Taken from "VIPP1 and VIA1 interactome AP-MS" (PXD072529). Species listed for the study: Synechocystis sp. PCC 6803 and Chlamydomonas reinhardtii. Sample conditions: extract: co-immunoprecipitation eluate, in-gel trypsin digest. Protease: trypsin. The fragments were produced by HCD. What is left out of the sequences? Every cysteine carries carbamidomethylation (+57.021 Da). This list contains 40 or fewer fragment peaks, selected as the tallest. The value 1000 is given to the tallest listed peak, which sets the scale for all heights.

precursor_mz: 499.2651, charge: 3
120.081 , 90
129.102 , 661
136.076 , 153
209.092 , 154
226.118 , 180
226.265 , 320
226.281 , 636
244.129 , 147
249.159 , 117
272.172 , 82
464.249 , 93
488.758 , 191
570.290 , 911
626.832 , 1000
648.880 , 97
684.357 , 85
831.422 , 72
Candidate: DKLYQFSWRPR - 90%
Modified residues: none | Chemical formula: C70H102N20O17 | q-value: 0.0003 | Organism: Chlamydomonas reinhardtii
Fragment matches: 626.832 -> y9^2, 570.290 -> y8^2, 488.758 -> y7^2, 226.118 -> b2-18, 136.076 -> immonium Y, 244.129 -> b2, 120.081 -> immonium F, 684.357 -> y5-17, 272.172 -> y2, 831.422 -> y6-17